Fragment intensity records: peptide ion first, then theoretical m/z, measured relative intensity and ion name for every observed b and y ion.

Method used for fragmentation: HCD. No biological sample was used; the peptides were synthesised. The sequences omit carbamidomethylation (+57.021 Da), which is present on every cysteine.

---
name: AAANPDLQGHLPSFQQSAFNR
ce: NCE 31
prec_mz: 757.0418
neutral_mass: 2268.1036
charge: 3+
mz_array: [143.081, 175.119, 214.119, 289.162, 328.162, 425.712, 436.230, 488.236, 499.246, 507.267, 542.762, 544.778, 591.289, 594.299, 647.831, 653.325, 710.354, 716.360, 722.358, 744.871, 774.384, 808.900, 850.417, 865.442, 922.956, 971.482, 975.464, 997.485, 1028.503, 1064.022, 1088.548, 1181.570, 1185.601, 1272.633, 1294.654, 1431.713, 1488.734, 1616.793]
intensity_array: [1000, 442, 353, 95, 333, 29, 195, 61, 44, 185, 57, 34, 232, 934, 99, 52, 8, 65, 406, 123, 32, 38, 83, 144, 35, 747, 20, 112, 108, 66, 12, 835, 10, 39, 161, 34, 32, 16]
ion: ["b(2)", "y(1)", "b(3)", "y(2)", "b(4)", "y(7)^2", "y(3)", "b(10)^2", "y(8)^2", "y(4)", "y(9)^2", "b(11)^2", "y(10)^2", "y(5)", "y(11)^2", "b(7)", "b(14)^2", "y(12)^2", "y(6)", "y(13)^2", "b(15)^2", "y(14)^2", "y(7)", "y(15)^2", "y(16)^2", "y(17)^2", "b(10)", "y(8)", "y(18)^2", "y(19)^2", "b(11)", "y(10)", "b(12)", "b(13)", "y(11)", "y(12)", "y(13)", "y(14)"]

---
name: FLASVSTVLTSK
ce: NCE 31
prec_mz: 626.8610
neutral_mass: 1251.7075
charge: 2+
mz_array: [147.113, 261.160, 332.197, 335.193, 419.229, 448.277, 605.329, 648.393, 735.425, 805.445, 834.493, 921.525, 992.562, 1105.646]
intensity_array: [417, 1000, 234, 175, 61, 164, 5, 92, 222, 187, 67, 134, 789, 40]
ion: ["y(1)", "b(2)", "b(3)", "y(3)", "b(4)", "y(4)", "b(6)", "y(6)", "y(7)", "b(8)", "y(8)", "y(9)", "y(10)", "y(11)"]

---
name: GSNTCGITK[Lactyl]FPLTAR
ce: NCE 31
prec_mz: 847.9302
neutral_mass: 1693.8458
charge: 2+
mz_array: [145.061, 175.119, 246.156, 347.204, 360.151, 460.288, 503.290, 520.182, 557.341, 559.832, 569.763, 690.288, 704.409, 718.882, 760.874, 904.525, 1005.573, 1118.657, 1175.678, 1348.657]
intensity_array: [60, 616, 279, 162, 395, 37, 12, 51, 1000, 11, 86, 5, 836, 12, 14, 401, 921, 117, 662, 14]
ion: ["b(2)", "y(1)", "y(2)", "y(3)", "b(4)", "y(4)", "y(8)^2", "b(5)", "y(5)", "y(9)^2", "b(10)^2", "b(7)", "y(6)", "y(12)^2", "b(14)^2", "y(7)", "y(8)", "y(9)", "y(10)", "b(12)"]

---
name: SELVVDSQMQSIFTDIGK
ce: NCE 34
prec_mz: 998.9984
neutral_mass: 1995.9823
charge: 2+
mz_array: [147.113, 204.134, 217.082, 317.218, 330.166, 429.234, 432.245, 528.303, 533.293, 680.361, 793.445, 858.420, 880.477, 989.461, 1008.536, 1139.577, 1267.635, 1354.667, 1469.694, 1568.762, 1667.831]
intensity_array: [66, 233, 869, 173, 1000, 310, 140, 38, 170, 366, 97, 18, 165, 18, 93, 141, 33, 134, 164, 154, 25]
ion: ["y(1)", "y(2)", "b(2)", "y(3)", "b(3)", "b(4)", "y(4)", "b(5)", "y(5)", "y(6)", "y(7)", "b(8)", "y(8)", "b(9)", "y(9)", "y(10)", "y(11)", "y(12)", "y(13)", "y(14)", "y(15)"]

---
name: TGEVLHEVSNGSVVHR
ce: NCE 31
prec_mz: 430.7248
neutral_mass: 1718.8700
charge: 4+
mz_array: [156.593, 159.076, 175.119, 206.127, 255.661, 288.119, 299.177, 312.178, 319.169, 327.688, 383.690, 384.709, 387.187, 407.543, 411.246, 428.225, 433.224, 445.237, 477.759, 478.260, 500.271, 510.315, 515.927, 521.274, 533.762, 540.281, 542.281, 562.273, 597.347, 605.789, 610.810, 637.330, 654.368, 667.352, 716.886, 766.373, 768.411, 855.443, 865.441, 952.473, 954.512, 1066.516, 1083.554, 1123.538]
intensity_array: [121, 372, 469, 176, 143, 145, 73, 505, 18, 134, 31, 16, 71, 42, 1000, 37, 15, 56, 11, 72, 12, 389, 24, 12, 40, 131, 72, 53, 178, 6, 151, 34, 133, 68, 50, 11, 71, 61, 47, 9, 17, 7, 5, 8]
ion: ["y(2)^2", "b(2)", "y(1)", "y(3)^2", "y(4)^2", "b(3)", "y(5)^2", "y(2)", "b(6)^2", "y(6)^2", "b(7)^2", "y(7)^2", "b(4)", "y(11)^3", "y(3)", "y(8)^2", "b(8)^2", "y(12)^3", "y(9)^2", "y(13)^3", "b(5)", "y(4)", "b(15)^3", "y(14)^3", "b(10)^2", "y(15)^3", "y(10)^2", "b(11)^2", "y(5)", "b(12)^2", "y(11)^2", "b(6)", "y(6)", "y(12)^2", "y(13)^2", "b(7)", "y(7)", "y(8)", "b(8)", "b(9)", "y(9)", "b(10)", "y(10)", "b(11)"]

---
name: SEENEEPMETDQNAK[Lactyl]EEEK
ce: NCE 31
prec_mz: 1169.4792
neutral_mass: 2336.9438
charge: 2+
mz_array: [147.113, 217.082, 276.155, 346.124, 460.167, 534.241, 589.210, 718.253, 734.357, 805.394, 810.857, 875.378, 919.437, 1047.495, 1162.522, 1263.570, 1392.613, 1523.653, 1620.706, 1749.748, 1878.791]
intensity_array: [191, 169, 89, 39, 366, 405, 779, 235, 197, 41, 272, 74, 56, 99, 138, 394, 137, 17, 1000, 16, 63]
ion: ["y(1)", "b(2)", "y(2)", "b(3)", "b(4)", "y(4)", "b(5)", "b(6)", "y(5)", "y(6)", "y(13)^2", "y(14)^2", "y(7)", "y(8)", "y(9)", "y(10)", "y(11)", "y(12)", "y(13)", "y(14)", "y(15)"]

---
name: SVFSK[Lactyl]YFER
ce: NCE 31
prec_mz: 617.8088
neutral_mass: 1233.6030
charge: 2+
mz_array: [175.119, 187.108, 304.162, 307.650, 311.166, 334.176, 407.708, 421.208, 451.224, 451.230, 466.232, 524.759, 574.293, 614.293, 784.388, 814.409, 901.441, 931.456, 1048.510, 1060.499, 1147.578]
intensity_array: [314, 543, 101, 3, 13, 94, 89, 44, 298, 298, 9, 111, 13, 490, 1, 333, 822, 3, 1000, 3, 1]
ion: ["y(1)", "b(2)", "y(2)", "y(4)^2", "b(5)^2", "b(3)", "y(5)^2", "b(4)", "y(6)^2", "y(3)", "b(7)^2", "y(7)^2", "y(8)^2", "y(4)", "b(6)", "y(5)", "y(6)", "b(7)", "y(7)", "b(8)", "y(8)"]

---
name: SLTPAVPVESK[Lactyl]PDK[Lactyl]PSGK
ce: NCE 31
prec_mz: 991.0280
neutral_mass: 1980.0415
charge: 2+
mz_array: [147.113, 201.123, 204.134, 291.166, 302.171, 388.219, 399.224, 470.261, 569.329, 588.335, 658.341, 666.382, 706.867, 756.401, 765.451, 797.422, 800.415, 840.446, 890.970, 947.512, 1000.531, 1087.563, 1216.606, 1315.674, 1412.727, 1511.795, 1582.832, 1679.885]
intensity_array: [100, 239, 23, 25, 185, 341, 53, 271, 322, 196, 14, 3, 243, 54, 2, 30, 622, 33, 43, 88, 97, 123, 67, 18, 1000, 24, 5, 17]
ion: ["y(1)", "b(2)", "y(2)", "y(3)", "b(3)", "y(4)", "b(4)", "b(5)", "b(6)", "y(5)", "y(11)^2", "b(7)", "y(12)^2", "y(13)^2", "b(8)", "b(14)^2", "y(7)", "y(15)^2", "y(16)^2", "y(17)^2", "y(8)", "y(9)", "y(10)", "y(11)", "y(12)", "y(13)", "y(14)", "y(15)"]

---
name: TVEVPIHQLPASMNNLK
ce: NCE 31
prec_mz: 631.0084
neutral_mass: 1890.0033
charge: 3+
mz_array: [147.113, 201.123, 260.197, 330.166, 374.240, 388.719, 429.234, 437.726, 488.283, 593.335, 619.323, 626.827, 683.369, 702.371, 731.895, 759.393, 776.430, 777.392, 781.430, 816.414, 845.951, 874.445, 895.485, 987.529, 1017.573, 1115.588, 1252.647, 1462.783]
intensity_array: [559, 1000, 114, 330, 12, 47, 56, 14, 28, 6, 43, 339, 15, 32, 295, 21, 118, 28, 143, 51, 138, 548, 25, 105, 37, 203, 68, 15]
ion: ["y(1)", "b(2)", "y(2)", "b(3)", "y(3)", "b(7)^2", "b(4)", "y(8)^2", "y(4)", "b(11)^2", "y(5)", "y(11)^2", "y(12)^2", "b(13)^2", "y(13)^2", "b(14)^2", "b(7)", "y(7)", "y(14)^2", "b(15)^2", "y(15)^2", "y(8)", "y(16)^2", "y(9)", "b(9)", "y(10)", "y(11)", "y(13)"]